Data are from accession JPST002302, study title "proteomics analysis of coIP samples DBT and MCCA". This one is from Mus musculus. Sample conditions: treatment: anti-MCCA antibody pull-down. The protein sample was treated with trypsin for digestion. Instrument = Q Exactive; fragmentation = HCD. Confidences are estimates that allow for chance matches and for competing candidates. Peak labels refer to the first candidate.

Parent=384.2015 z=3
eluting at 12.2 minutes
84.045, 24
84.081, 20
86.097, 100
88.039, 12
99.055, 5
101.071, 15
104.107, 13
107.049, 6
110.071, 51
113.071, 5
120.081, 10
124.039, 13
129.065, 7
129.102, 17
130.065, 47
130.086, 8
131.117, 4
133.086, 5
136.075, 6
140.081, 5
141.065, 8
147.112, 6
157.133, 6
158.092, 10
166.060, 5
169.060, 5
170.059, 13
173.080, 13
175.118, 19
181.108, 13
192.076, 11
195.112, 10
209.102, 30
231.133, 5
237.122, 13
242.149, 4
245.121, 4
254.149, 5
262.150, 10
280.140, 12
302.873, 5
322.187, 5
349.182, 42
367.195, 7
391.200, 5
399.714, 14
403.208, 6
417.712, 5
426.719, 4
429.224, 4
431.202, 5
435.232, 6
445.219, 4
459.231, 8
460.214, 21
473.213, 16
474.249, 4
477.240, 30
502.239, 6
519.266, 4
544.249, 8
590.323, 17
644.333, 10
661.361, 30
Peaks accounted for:
- L/I immonium, 86.097
- H immonium, 110.071
- y3, 349.182
- y6, 661.361
- y4, 477.240
- int. AH, 209.102
- Q-NH3 immonium, 84.045
- y4-NH3, 460.214
- y1, 175.118
- y5, 590.323
- b5-NH3, 473.213
- Q immonium, 101.071
- y7^2, 399.714
- int. AH-CO, 181.108
- int. AHA, 280.140
- y6-NH3, 644.333
- y2, 262.150
- y1-NH3, 158.092
- a2, 141.065
- b6-NH3, 544.249
- y4-H2O, 459.231
- y8^2, 435.232
- y7-NH3^2, 391.200
- b2, 169.060
- a3, 254.149
- int. LAH, 322.187
- y2-NH3, 245.121
- y8-NH3^2, 426.719
- int. LQ, 242.149
Call: N(-nh3)ALAHALQSSR - fair, 70%